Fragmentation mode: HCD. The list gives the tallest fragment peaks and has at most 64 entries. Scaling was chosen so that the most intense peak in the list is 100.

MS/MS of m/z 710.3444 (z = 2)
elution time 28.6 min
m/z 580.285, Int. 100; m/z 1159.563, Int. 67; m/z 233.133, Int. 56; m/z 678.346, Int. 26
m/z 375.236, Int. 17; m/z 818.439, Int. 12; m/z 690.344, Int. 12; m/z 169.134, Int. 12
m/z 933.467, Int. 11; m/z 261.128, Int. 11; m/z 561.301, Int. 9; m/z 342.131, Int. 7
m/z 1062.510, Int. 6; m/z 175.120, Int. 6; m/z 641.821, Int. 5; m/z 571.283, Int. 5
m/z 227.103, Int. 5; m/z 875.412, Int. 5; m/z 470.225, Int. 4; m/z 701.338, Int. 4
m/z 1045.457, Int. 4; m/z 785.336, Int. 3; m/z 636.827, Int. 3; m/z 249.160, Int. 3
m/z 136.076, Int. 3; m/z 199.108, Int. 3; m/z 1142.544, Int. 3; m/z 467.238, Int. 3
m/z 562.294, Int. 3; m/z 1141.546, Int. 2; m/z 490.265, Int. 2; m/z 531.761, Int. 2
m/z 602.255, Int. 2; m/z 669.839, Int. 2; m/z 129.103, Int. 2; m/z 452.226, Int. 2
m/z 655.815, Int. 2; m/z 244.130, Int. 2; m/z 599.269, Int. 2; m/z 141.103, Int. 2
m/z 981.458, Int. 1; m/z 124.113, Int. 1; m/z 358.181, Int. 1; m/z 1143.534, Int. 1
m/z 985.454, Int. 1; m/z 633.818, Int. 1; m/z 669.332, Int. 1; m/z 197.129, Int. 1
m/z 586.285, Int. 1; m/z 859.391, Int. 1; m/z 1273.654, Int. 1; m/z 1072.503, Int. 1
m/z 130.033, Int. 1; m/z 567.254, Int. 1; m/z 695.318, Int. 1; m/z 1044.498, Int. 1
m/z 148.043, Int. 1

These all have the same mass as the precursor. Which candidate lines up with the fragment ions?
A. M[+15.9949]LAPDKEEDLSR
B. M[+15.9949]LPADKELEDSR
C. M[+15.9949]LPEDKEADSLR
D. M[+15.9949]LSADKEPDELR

Option C. b and y ions matched in the spectrum: 8 for A, 8 for B, 18 for C and 5 for D.

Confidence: 99%
Interpreted peaks:
y1+ 175.120
b2-CH4SO+ 197.129
internal-PE-CO 199.108
internal-PE 227.103
a2+ 233.133
internal-DK 244.130
b2+ 261.128
internal-PED 342.131
b3+ 358.181
y3+ 375.236
y8++ 467.238
internal-PEDK 470.225
y4+ 490.265
y9++ 531.761
y5+ 561.301
y10-H2O++ 571.283
y10++ 580.285
internal-PEDKE 599.269
b5+ 602.255
y11++ 636.827
prec-CH4SO++ 678.346
y6+ 690.344
prec-H2O++ 701.338
y7+ 818.439
b7+ 859.391
y8+ 933.467
b9-CH4SO+ 981.458
y9-H2O+ 1044.498
b9+ 1045.457
y9+ 1062.510
y10-H2O+ 1141.546
y10-NH3+ 1142.544
y10+ 1159.563